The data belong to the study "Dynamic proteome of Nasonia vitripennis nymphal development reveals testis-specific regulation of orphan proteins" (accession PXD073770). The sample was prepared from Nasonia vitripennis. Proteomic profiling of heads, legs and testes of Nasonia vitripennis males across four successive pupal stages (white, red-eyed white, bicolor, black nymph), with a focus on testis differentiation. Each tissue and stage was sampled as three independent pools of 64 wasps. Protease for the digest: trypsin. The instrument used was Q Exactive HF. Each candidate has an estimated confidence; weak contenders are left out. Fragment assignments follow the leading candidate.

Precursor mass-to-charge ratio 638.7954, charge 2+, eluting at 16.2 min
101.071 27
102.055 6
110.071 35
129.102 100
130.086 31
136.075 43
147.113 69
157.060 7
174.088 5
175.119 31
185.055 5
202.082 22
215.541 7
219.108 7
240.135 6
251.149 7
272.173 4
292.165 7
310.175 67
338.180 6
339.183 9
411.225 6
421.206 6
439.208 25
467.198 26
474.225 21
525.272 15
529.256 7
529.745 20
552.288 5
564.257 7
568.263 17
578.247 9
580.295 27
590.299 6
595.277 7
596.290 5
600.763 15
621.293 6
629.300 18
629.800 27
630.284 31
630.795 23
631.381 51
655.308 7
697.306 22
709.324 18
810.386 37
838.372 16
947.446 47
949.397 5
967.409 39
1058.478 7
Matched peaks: y1+ +K (147.113); y2+ +Y (310.175); y4+ +EE (568.263); y5+ +E (697.306); y6+ +L (810.386); y7+ +H (947.446); y7++ (474.225); y9++ +NQ (595.277); b2+ +SN (202.082); b4+ +QH (467.198); b6+ +LE (709.324); b7+ +E (838.372); b8+ +E (967.409); y1-H2O+ (129.102); y1-NH3+ (130.086); y2-H2O+ (292.165); y3-H2O+ (421.206); y8-NH3+ (1058.478); y8-NH3++ (529.745); b2-NH3+ (185.055); b8-H2O+ (949.397); a2+ (174.088); a4+ (439.208); p-NH3++ (630.284); int. HL (251.149); Q immonium (101.071); E immonium (102.055); H immonium (110.071); Y immonium (136.075)
Proposed peptide: SNQHLEEEYK
How sure: 99%
Next best: nothing close
Mass error: +2.4 ppm
Intensity explained: 71%
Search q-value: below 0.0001
Observed mass: 1275.576 Da
Residues the ladder does not order: none